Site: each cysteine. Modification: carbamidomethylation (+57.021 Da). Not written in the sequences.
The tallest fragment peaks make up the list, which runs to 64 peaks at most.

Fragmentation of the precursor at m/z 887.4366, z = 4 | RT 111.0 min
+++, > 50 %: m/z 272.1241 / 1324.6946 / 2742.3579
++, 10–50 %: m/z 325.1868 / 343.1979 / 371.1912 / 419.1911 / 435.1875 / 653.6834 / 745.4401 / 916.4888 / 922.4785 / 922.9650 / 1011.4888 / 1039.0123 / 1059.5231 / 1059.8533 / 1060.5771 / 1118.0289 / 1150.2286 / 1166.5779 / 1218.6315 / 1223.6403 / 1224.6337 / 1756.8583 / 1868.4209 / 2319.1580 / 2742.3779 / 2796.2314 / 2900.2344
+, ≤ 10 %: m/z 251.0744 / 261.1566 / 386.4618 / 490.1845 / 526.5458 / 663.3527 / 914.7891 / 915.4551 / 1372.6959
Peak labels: 745.4401 (y6); 325.1868 (y8³⁺); 1060.5771 (y9); 1223.6403 (y10); 1324.6946 (y11); 922.4785 (y15²⁺); 2742.3579 (y24); 914.7891 (y24³⁺); 1059.5231 (y28³⁺); 272.1241 (b3); 371.1912 (b4); 343.1979 (a4); 419.1911 (int. DGVF); 435.1875 (int. FTAD); 1059.8533 (y28³⁺ 13C); 1224.6337 (y10 13C)
Putative IDs:
1) VDGVFTADPAKDPSATMYDQLTYSEVLDKELK (prob. 0.90)
Elemental formula: C157H244N36O55S
Precursor mass error: +1.4 ppm
Share of listed intensity explained: 57%
Cleavages seen: 9 of 31
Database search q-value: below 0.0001
Measured neutral mass: 3545.717 Da

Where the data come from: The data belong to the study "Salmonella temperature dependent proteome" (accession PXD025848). The sample under study is from Salmonella enterica subsp. enterica serovar Typhimurium str. 14028S. Recorded for this sample: strain: 14028s (NCTC 12023); genotype: wild type; material: whole cell lysate; treatment: growth temperature 20 °C; medium: LB medium. Enzyme: trypsin. Data acquired on Q Exactive.